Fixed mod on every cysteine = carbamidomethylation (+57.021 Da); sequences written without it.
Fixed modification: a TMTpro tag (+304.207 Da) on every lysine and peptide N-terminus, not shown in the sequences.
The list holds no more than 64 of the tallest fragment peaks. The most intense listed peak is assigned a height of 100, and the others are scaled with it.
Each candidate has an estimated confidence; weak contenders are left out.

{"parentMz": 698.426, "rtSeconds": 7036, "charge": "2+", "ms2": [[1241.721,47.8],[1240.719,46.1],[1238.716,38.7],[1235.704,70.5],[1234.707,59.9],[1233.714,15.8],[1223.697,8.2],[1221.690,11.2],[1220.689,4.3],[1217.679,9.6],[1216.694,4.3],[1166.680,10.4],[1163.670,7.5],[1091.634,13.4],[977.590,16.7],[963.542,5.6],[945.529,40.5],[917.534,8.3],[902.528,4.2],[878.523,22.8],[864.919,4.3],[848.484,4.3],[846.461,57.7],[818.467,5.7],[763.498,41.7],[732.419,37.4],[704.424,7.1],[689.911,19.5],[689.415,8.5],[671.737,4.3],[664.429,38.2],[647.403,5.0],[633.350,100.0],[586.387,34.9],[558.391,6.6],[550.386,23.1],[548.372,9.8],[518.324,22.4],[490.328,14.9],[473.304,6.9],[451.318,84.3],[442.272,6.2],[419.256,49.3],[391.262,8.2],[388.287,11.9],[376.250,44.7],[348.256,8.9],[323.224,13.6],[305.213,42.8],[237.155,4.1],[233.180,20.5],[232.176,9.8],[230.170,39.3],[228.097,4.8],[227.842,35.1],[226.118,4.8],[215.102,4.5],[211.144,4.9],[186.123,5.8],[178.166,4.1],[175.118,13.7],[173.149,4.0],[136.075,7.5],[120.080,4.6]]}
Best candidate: NVDVNVK [99%]
Matched intensity: 49%
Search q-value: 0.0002
Protein: Acyl-CoA-binding domain-containing protein 6 (ACBD6, Q9BR61)
Observed mass: 1394.837 Da
Order taken from the database: none
Peak assignments: 215.102 (internal-VD), 305.213 (whole tag), 391.262 (a1), 419.256 (b1), 451.318 (y1), 490.328 (a2), 518.324 (b2), 550.386 (y2), 633.350 (b3), 647.403 (y3-NH3), 664.429 (y3), 689.415 (precursor-H2O(2+)), 689.911 (precursor-NH3(2+)), 704.424 (a4), 732.419 (b4), 763.498 (y4), 818.467 (a5), 846.461 (b5), 878.523 (y5), 917.534 (a6), 945.529 (b6), 977.590 (y6)

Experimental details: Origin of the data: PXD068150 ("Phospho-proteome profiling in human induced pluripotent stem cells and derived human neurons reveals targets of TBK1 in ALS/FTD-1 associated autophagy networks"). The sample was obtained from Homo sapiens. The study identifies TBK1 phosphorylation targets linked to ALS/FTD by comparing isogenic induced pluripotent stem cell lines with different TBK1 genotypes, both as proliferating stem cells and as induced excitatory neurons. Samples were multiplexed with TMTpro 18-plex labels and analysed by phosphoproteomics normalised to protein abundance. Sample conditions: method: TMTpro 18-plex, Orbitrap HCD MS2. The peptides come from proteins digested with trypsin. Fragmentation | HCD.